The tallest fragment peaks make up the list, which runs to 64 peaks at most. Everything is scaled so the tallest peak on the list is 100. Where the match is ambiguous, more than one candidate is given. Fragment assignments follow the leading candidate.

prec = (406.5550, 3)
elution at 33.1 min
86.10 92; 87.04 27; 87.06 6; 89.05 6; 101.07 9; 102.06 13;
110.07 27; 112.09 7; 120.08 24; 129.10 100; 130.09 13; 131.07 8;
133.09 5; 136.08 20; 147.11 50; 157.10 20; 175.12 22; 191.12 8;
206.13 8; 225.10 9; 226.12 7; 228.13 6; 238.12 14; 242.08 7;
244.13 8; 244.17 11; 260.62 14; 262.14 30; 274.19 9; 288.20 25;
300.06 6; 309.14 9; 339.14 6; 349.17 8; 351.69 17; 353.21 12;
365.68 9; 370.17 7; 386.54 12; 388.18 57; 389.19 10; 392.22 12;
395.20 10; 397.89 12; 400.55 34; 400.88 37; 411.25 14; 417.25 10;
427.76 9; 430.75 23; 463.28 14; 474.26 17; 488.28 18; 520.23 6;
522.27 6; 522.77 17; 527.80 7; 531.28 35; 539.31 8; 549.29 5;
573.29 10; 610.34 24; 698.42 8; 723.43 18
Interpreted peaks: a1 = 129.10 | imm. L/I = 86.10 | parent-17(3+) = 400.88 | y9(2+) = 531.28 | parent-18(3+) = 400.55 | imm. H = 110.07 | y5 = 610.34 | y7(2+) = 430.75 | y1 = 175.12 | b1 = 157.10 | y6 = 723.43 | y8(2+) = 474.26 | y9-17(2+) = 522.77 | y3 = 411.25 | b7-18(2+) = 395.20 | y2 = 274.19 | internal SH = 225.10 | imm. Q = 101.07 | y4 = 539.31 | y3(2+) = 206.13 | imm. R-17 = 112.09 | internal NSH = 339.14 | b9(2+) = 522.27 | imm. N = 87.06
Best hit: [+43.0058]-LNSHLAQHVR [99%]
Mods: carbamylation on the N-terminus; Formula: C51H84N20O15; Theoretical neutral mass: 1216.6425 Da; Error: +0.5 ppm; Backbone bonds with an ion: 9 of 9; Source protein: Zinc finger and SCAN domain-containing protein 26 (ZSCAN26, Q16670); Protein positions: 433-442; Taxon: Homo sapiens; Order not fixed by the main ion series: none

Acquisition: Sample species: Homo sapiens. Recorded for this sample: strain: U2OS; treatment: hydroxyurea; time: 24 h; extract: His10-SUMO-2 conjugate purification (denaturing). The protein sample was treated with trypsin for digestion. The peptide ions were fragmented by HCD.